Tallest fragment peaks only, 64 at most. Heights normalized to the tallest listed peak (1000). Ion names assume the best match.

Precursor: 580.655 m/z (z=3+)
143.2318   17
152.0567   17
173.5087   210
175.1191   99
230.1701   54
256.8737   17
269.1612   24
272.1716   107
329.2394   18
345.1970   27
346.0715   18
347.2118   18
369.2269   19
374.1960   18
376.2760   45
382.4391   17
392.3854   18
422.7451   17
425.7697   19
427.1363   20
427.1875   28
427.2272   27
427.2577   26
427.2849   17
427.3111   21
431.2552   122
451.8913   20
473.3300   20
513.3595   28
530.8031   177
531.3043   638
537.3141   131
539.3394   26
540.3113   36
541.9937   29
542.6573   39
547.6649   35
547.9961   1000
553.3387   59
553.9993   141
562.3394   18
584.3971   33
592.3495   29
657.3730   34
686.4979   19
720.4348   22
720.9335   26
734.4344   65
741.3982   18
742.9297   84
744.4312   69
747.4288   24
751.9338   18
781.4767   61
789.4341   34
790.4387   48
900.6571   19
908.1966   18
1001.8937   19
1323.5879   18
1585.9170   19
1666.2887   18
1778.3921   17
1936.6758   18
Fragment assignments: 175.1191 -> y1; 537.3141 -> y5; 269.1612 -> y5^2+; 347.2118 -> y6^2+; 431.2552 -> y8^2+; 329.2394 -> b1; 513.3595 -> b3; 584.3971 -> b4; 747.4288 -> y7-17; 422.7451 -> y8-17^2+; 657.3730 -> y14-98^2+; 781.4767 -> b7-98; 553.3387 -> b10-98^2+; 734.4344 -> b14-98^2+; 547.9961 -> parent-98^3+; 230.1701 -> cleaved tag
Leading candidate: (+229.16)-VALAAGS(+79.97)PARPPPAR, probability 99%
PTMs: a TMT 6/10/11-plex tag on the N-terminus and phosphorylation on S7
Bond coverage: 7 of 14

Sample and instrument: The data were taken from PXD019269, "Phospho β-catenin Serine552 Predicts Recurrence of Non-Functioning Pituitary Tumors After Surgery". Origin (species): Homo sapiens. Experimental condition: material: pituitary tumour tissue; clinical group: non-functioning pituitary tumour; extract: TiO2 phosphopeptide enrichment; tmt channels: non-invasive/non-recurrent (126), invasive (127, 129), recurrent (130); fraction: bRPLC fraction 8. The protease used was trypsin. The fragmentation method was HCD, and the measurements were made on LTQ Orbitrap.